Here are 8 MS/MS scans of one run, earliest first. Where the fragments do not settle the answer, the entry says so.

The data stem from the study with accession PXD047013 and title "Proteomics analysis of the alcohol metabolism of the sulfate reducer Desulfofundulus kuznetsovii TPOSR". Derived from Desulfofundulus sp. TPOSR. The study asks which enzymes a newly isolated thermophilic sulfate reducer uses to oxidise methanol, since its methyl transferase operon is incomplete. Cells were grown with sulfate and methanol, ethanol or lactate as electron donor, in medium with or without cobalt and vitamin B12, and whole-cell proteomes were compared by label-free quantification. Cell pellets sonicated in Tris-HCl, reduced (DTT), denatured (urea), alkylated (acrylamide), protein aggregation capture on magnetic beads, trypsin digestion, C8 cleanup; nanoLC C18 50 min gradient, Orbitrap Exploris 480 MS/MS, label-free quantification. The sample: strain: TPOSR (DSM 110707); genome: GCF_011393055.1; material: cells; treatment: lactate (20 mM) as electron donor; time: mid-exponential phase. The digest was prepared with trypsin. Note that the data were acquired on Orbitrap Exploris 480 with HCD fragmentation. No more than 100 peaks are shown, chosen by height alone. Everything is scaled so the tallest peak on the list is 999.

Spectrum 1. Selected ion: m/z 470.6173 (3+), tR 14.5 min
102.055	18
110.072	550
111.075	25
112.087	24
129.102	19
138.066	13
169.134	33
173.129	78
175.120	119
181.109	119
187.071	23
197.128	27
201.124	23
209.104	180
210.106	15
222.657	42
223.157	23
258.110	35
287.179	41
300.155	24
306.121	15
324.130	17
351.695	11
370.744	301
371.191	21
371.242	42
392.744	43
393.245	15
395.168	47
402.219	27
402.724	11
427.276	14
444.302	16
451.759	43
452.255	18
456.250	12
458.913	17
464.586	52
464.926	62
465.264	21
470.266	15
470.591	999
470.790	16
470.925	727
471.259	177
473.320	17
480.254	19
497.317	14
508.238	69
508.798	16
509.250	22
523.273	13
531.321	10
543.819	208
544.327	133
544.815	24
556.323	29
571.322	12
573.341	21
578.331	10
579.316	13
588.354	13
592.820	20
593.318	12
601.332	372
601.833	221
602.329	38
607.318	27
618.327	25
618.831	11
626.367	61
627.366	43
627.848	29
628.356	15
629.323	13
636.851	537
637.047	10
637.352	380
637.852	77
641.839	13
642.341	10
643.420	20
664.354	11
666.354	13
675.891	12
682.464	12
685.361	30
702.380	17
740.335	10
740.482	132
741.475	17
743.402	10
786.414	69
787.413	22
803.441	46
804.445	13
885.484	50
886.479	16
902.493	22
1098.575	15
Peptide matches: no peptide assigned
Seems to contain ions of: HADAIVTEEIRR/3 at m/z 470.59, with y1 175.120, b2 209.104, b3 324.130, b4 395.168, y3 444.302, b6 607.318, y6 803.441

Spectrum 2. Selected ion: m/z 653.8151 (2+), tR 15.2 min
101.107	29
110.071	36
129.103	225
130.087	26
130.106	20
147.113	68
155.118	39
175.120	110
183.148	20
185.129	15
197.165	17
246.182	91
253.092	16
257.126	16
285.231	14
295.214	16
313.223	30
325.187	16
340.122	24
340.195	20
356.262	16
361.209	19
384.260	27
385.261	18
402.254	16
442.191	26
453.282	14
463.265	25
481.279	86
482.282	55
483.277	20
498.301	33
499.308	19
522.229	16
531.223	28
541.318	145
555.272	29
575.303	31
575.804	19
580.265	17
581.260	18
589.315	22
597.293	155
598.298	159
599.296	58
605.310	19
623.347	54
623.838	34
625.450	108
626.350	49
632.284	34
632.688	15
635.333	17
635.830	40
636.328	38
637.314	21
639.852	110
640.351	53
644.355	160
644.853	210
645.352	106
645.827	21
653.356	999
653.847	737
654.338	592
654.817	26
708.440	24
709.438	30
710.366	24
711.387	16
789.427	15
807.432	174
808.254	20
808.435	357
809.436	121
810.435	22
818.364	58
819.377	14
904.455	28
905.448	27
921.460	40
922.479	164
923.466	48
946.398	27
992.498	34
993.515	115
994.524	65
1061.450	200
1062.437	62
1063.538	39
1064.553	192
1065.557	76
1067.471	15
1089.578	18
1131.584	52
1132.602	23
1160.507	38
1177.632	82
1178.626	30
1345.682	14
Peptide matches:
* MREGSAWQDVK (prob. 70%)
Fragment assignments:
ion	m/z
y1-18	129.103
b9	1061.450
y2	246.182
y1	147.113
b7	818.364
b10	1160.507
b6	632.284
imm(K)	101.107
y1-17	130.087
y1-18 isotope	130.106
y3	361.209

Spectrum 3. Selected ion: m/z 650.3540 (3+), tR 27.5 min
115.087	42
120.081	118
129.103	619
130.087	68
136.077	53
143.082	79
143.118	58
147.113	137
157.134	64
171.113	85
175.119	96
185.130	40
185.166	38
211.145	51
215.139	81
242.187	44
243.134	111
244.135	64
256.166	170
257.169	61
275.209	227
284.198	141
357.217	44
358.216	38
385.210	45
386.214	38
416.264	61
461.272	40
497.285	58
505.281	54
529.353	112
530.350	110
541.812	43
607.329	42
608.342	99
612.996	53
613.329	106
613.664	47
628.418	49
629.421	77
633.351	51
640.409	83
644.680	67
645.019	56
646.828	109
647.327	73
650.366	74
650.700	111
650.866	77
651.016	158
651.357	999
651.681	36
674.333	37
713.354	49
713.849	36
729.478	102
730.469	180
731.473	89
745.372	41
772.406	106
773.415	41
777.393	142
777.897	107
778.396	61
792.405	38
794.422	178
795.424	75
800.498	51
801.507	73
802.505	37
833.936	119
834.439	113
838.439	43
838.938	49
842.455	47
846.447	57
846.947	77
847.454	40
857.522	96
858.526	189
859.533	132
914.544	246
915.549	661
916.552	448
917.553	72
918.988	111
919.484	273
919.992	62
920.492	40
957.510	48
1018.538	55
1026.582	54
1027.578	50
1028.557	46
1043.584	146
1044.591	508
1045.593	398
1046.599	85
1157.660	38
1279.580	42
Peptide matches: no peptide assigned
Seems to contain ions of: AAIEGGATVIQLR/2 at m/z 649.88, with b2 143.082, y1 175.119, b3 256.166, b4 385.210, y3 416.264, y5 628.418, y7 800.498, y8 857.522, y9 914.544, y10 1043.584

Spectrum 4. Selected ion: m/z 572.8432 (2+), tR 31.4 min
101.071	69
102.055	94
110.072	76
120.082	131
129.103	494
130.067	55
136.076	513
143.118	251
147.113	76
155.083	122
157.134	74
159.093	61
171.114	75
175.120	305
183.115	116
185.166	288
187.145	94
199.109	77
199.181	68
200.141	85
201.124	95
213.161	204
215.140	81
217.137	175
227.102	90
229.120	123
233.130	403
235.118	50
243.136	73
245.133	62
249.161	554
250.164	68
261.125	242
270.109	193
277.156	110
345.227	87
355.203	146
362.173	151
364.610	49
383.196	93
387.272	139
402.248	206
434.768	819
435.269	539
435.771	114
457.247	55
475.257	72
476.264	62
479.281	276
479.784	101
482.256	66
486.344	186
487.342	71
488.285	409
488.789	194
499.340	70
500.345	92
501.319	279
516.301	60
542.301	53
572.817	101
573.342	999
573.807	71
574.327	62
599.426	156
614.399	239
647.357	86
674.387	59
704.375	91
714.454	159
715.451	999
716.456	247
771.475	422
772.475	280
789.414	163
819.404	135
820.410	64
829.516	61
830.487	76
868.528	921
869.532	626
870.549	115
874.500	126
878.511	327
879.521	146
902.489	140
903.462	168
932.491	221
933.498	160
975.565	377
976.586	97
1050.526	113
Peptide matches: unassigned

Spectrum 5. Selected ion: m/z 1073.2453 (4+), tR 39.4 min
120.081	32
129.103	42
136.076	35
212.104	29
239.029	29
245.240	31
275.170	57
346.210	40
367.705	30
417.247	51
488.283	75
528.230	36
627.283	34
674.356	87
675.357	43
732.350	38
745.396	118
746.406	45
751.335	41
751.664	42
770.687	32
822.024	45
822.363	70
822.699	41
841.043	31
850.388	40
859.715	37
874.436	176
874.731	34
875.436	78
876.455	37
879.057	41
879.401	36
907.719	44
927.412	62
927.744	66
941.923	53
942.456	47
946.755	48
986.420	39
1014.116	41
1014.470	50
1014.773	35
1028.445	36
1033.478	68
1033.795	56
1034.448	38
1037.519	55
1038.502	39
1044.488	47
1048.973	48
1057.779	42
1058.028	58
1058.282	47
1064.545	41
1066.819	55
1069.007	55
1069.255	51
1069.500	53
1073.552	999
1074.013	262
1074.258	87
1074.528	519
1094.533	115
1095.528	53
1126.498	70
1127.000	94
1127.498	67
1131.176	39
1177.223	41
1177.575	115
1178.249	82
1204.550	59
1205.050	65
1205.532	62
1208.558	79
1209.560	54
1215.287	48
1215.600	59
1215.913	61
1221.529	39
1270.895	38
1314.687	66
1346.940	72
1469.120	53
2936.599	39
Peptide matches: no reliable match

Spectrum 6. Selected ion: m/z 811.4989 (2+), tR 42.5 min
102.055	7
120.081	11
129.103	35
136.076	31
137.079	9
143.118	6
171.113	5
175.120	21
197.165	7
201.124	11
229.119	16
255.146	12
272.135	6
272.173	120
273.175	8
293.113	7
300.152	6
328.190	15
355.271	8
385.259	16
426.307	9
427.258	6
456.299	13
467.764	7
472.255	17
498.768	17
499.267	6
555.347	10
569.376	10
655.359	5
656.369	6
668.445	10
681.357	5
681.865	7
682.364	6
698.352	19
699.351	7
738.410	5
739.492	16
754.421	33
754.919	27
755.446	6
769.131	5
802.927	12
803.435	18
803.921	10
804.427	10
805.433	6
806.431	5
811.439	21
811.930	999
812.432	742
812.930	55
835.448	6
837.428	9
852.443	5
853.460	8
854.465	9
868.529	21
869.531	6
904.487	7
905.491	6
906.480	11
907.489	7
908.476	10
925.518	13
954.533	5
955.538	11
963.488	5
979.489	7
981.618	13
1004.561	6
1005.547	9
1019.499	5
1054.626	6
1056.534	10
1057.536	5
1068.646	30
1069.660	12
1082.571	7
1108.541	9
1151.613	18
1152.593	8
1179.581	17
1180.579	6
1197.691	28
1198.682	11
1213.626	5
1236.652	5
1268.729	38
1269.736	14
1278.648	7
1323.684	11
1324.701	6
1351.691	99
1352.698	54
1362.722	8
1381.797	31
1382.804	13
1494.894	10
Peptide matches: no confident match

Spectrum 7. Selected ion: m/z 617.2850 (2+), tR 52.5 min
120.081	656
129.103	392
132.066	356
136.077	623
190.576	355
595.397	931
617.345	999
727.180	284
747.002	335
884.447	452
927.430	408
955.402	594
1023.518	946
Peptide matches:
* M[+15.9949]SDDFFKATR (prob. 45%)
Fragment assignments:
ion	m/z
imm(F)	120.081
y7	884.447

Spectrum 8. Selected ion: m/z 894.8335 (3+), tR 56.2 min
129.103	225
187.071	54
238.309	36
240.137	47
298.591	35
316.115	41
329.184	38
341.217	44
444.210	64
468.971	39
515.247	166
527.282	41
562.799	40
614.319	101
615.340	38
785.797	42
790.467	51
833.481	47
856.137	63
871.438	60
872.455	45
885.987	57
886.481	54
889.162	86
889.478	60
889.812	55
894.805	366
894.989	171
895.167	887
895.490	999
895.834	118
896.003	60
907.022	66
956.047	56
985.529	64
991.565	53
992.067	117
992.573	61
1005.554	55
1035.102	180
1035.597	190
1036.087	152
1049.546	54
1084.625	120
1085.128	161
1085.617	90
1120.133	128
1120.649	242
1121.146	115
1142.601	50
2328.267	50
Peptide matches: none found